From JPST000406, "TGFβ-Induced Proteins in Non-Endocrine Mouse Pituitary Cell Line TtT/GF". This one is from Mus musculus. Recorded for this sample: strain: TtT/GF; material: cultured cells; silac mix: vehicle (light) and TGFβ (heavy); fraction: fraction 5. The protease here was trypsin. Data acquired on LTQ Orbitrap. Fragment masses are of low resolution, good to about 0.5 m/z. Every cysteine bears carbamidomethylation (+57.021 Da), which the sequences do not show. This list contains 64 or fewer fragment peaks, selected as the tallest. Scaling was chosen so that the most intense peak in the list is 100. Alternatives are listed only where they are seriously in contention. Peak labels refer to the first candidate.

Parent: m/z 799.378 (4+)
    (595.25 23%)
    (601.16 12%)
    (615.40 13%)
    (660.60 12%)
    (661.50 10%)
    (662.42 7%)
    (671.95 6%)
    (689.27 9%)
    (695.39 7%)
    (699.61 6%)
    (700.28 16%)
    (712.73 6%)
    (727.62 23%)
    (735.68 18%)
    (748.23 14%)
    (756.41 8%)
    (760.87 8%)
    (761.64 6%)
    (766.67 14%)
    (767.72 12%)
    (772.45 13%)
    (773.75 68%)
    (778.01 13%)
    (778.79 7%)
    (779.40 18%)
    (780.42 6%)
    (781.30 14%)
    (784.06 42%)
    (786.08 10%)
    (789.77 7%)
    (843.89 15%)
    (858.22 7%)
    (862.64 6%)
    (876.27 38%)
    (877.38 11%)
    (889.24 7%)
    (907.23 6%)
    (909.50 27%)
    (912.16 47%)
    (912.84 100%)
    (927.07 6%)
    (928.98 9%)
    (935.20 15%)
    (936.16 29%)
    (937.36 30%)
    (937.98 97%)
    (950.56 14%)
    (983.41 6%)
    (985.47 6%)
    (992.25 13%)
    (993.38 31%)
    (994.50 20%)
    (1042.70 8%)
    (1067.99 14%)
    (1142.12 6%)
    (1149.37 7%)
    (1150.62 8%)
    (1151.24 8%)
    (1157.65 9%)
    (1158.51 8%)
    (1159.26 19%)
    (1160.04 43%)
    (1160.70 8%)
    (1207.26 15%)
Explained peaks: y10++ = 615.40 | y11++ = 671.95 | y12++ = 700.28 | y14++ = 779.40 | y15++ = 843.89 | y16++ = 909.50 | y17++ = 937.98 | y19++ = 1067.99 | y21++ = 1160.04 | y21+++ = 773.75 | b5 = 601.16 | b6 = 748.23 | b7 = 876.27 | b10 = 1207.26 | b17++ = 927.07 | b18++ = 983.41 | b7-H2O = 858.22 | b7 iso1 = 877.38
Peptide candidates:
#1 CPETLFQPSFIGMESAGIHETTYNSIMK(+6) | 99%
Formula: C134[13C]6H214N34O45S3
Theoretical neutral mass: 3193.4866 Da
Explained intensity: 38%
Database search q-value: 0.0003
Order taken from the database: C1-L5, P8-S9, S15-A16, H19-K28